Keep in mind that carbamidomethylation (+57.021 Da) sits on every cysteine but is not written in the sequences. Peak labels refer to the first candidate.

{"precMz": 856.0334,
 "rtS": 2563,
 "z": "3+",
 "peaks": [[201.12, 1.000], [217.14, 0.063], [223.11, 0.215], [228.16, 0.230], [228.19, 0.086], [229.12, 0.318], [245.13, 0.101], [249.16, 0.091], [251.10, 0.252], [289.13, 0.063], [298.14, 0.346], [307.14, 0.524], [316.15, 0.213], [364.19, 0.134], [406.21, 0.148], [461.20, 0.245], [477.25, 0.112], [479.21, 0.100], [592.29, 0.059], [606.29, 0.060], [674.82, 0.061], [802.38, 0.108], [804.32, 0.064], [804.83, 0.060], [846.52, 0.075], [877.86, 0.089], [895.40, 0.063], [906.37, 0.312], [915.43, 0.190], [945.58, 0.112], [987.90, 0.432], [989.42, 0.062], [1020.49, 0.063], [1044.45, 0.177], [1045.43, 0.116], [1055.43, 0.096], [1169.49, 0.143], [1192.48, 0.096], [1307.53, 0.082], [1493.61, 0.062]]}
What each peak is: a2 201.12 | y2 307.14 | y16++ 987.90 | b3-H2O 298.14 | b2 229.12 | y15++ 906.37 | SY internal 251.10 | b4-H2O 461.20 | SY-CO internal 223.11 | b3 316.15 | y17++ 1044.45 | y3 406.21 | y19++ 1169.49 | ISY internal 364.19 | b17++ 1045.43 | y4 477.25 | b4 479.21 | y9 1055.43 | y10 1192.48 | y14++ 877.86 | y11 1307.53 | y13++ 804.32 | y2-H2O 289.13 | y8 895.40 | y12 1493.61 | y5 606.29 | b5 592.29
Candidate: DISYLYGFNWDHCGTMEAVCK [99%]
Formula: C113H160N28O35S3
Theoretical neutral mass: 2565.0763 Da
Precursor error: +0.8 ppm
Share of listed intensity explained: 81%
Bond coverage: 16 of 20
Taxon: Equus caballus
Precursor neutral mass: 2565.078 Da
Residues the ladder does not order: D1-I2, G14-M16, C20-K21

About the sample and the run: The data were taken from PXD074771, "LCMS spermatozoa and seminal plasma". The specimen is from Equus caballus. Paired proteomic comparison of seminal plasma and spermatozoa fractions obtained from the same ejaculates of adult stallions. The aim is to compare abundance-based functional specialization between the two semen compartments. The sample: material: spermatozoa (semen pellet). Enzyme: trypsin. Fragmentation: HCD; instrument: Q Exactive HF.